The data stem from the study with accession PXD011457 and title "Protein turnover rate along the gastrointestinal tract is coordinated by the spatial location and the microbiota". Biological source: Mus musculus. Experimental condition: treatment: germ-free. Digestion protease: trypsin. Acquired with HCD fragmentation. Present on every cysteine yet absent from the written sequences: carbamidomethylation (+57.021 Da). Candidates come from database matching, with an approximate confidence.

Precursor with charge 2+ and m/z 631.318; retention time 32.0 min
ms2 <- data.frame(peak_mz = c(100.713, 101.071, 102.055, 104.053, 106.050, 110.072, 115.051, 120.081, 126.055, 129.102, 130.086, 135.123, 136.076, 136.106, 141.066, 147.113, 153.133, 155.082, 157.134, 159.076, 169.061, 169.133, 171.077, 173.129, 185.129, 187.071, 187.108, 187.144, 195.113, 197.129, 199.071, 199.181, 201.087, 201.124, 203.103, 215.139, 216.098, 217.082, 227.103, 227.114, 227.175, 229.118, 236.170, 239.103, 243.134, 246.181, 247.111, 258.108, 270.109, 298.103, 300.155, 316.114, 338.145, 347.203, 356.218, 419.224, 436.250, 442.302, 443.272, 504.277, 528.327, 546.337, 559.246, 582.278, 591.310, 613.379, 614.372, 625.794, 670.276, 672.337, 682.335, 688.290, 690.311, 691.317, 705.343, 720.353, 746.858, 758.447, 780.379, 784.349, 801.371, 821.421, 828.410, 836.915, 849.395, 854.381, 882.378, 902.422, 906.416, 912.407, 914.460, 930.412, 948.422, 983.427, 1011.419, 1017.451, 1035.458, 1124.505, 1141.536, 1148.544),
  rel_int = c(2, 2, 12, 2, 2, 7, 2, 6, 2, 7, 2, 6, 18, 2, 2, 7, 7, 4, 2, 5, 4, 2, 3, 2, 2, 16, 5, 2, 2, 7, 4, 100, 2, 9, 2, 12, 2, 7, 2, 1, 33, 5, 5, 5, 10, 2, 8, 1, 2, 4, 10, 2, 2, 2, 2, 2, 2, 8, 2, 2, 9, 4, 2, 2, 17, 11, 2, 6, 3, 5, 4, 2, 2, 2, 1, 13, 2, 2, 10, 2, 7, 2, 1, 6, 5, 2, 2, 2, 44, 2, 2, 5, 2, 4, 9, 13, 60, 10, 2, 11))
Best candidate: LLEGEESRLES (near certain)
Explained intensity: 56%; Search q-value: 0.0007; From protein: Keratin, type II cytoskeletal 8 (Krt8, P11679); Residues: 400-410; Species: Mus musculus; Residues whose order the peaks leave open: L9-E10
Peak labels: {"102.055": "Imm-E", "106.050": "y1", "159.076": "int(EG-CO)", "169.061": "int(EG-H2O)", "187.071": "int(EG)", "199.181": "a2", "215.139": "int(LE-CO)", "217.082": "y2-H2O", "227.175": "b2", "243.134": "int(LE)", "298.103": "int(EGE-H2O)", "300.155": "int(LEG)", "316.114": "int(EGE)", "356.218": "b3", "504.277": "y4", "591.310": "y5", "720.353": "y6", "849.395": "y7", "906.416": "y8", "914.460": "b8", "1017.451": "y9-H2O", "1035.458": "y9", "1148.544": "y10"}